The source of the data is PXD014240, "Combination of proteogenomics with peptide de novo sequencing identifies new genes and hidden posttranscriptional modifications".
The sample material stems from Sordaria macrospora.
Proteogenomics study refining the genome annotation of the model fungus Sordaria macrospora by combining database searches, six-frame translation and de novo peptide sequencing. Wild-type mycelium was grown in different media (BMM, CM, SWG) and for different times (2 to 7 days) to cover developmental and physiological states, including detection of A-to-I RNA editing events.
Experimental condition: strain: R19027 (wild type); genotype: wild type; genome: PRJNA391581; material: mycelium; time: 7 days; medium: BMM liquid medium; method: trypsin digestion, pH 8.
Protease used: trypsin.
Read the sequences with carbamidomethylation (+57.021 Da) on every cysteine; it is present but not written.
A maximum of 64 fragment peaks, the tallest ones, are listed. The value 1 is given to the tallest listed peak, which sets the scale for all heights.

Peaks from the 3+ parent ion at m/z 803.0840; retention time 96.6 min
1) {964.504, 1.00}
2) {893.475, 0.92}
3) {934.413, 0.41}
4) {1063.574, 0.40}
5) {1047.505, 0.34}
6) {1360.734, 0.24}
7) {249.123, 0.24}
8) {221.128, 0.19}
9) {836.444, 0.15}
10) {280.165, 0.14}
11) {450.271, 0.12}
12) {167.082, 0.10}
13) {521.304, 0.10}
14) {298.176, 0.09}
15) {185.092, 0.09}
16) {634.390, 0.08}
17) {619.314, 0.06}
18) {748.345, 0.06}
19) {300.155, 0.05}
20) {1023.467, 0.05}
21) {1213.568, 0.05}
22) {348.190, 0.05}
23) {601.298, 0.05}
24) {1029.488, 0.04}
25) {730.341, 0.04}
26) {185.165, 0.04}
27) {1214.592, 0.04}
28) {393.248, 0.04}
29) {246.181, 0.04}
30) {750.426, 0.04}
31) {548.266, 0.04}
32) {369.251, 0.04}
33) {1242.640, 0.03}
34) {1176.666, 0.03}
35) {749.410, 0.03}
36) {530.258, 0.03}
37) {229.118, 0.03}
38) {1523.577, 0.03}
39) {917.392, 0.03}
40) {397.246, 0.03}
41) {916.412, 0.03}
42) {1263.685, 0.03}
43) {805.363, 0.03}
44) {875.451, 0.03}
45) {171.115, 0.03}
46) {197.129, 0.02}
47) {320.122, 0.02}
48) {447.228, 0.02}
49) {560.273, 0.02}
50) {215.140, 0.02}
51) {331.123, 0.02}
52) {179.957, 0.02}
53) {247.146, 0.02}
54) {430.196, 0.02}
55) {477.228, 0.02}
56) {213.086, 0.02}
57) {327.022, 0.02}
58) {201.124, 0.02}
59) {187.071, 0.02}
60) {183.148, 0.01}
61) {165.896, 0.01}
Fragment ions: y2+ +VK 246.181 | y3+ +F 393.248 | y3++ 197.129 | y4+ +G 450.271 | y5+ +A 521.304 | y6+ +I 634.390 | y7+ +N[Deamidated] 749.410 | y8+ +S 836.444 | y9+ +G 893.475 | y10+ +A 964.504 | y11+ +V 1063.574 | y12+ +L 1176.666 | y13+ +S 1263.685 | y14+ +P 1360.734 | b2+ +TF 249.123 | b3+ +V 348.190 | b4+ +E 477.228 | b5+ +A 548.266 | b6+ +A 619.314 | b7+ +E 748.345 | b8+ +G 805.363 | b9+ +E 934.413 | b10+ +L 1047.505 | y9-H2O+ 875.451 | b5-H2O+ 530.258 | b6-H2O+ 601.298 | b7-H2O+ 730.341 | b9-H2O+ 916.412 | b10-H2O+ 1029.488 | b12-H2O+ 1213.568 | a2+ 221.128 | PS-H2O internal 167.082 | PS internal 185.092 | EG internal 187.071 | SL internal 201.124 | VE internal 229.118 | LPS-H2O internal 280.165 | LPS internal 298.176 | VEA internal 300.155 | AGSN[Deamidated] internal 331.123
Top hit: TFVEAAEGELPSLVAGSN[Deamidated]IAGFVK
Reliability: 99%
Mods: deamidation on N18
Formula: C109H171N25O36
Precursor error: -0.7 ppm
Explained intensity: 90%
Source protein: Glutamate dehydrogenase (SMACR_07546, A0A8S9A0U9)
Organism: Sordaria macrospora
Order taken from the database: T1-F2, V23-K24